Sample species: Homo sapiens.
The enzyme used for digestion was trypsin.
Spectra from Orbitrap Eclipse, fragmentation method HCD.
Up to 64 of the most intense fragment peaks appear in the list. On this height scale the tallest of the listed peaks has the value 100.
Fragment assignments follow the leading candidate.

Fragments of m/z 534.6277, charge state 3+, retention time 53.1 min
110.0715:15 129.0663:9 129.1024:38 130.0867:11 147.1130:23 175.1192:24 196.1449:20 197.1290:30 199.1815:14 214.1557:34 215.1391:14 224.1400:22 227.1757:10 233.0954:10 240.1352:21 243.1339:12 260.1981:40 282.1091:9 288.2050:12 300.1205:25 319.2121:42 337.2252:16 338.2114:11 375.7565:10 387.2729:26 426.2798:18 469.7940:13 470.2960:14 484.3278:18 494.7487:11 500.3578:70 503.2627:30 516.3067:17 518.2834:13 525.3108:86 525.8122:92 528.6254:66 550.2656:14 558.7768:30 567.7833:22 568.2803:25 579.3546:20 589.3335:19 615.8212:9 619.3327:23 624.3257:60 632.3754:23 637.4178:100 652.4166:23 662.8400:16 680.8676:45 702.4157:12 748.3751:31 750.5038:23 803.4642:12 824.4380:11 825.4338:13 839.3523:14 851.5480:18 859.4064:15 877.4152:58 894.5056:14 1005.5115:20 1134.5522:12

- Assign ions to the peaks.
  129.1024 = y1-H2O | 130.0867 = y1-NH3 | 147.1130 = y1 | 214.1557 = a2 | 224.1400 = b2-H2O | 260.1981 = y2 | 337.2252 = b3-H2O | 338.2114 = b3-NH3 | 494.7487 = y8-NH3(2+) | 503.2627 = y8(2+) | 518.2834 = y4 | 528.6254 = precursor-H2O(3+) | 558.7768 = y9-H2O(2+) | 567.7833 = y9(2+) | 568.2803 = y9(2+) iso1 | 579.3546 = b5-H2O | 619.3327 = y5 | 624.3257 = y10(2+) | 662.8400 = b11-H2O(2+) | 680.8676 = y11(2+) | 748.3751 = y6 | 859.4064 = y7-H2O | 877.4152 = y7 | 1005.5115 = y8 | 1134.5522 = y9

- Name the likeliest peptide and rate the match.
  QIILEKEETEELK, confident

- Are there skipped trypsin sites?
  The enzyme failed to cut after K6, giving a count of 1.

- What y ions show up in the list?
  y1, y2, y4, y5, y6, y7, y8, y9, y10 and y11.

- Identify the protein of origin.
  X-ray repair cross-complementing protein 6 (XRCC6, P12956), residues 326 to 338.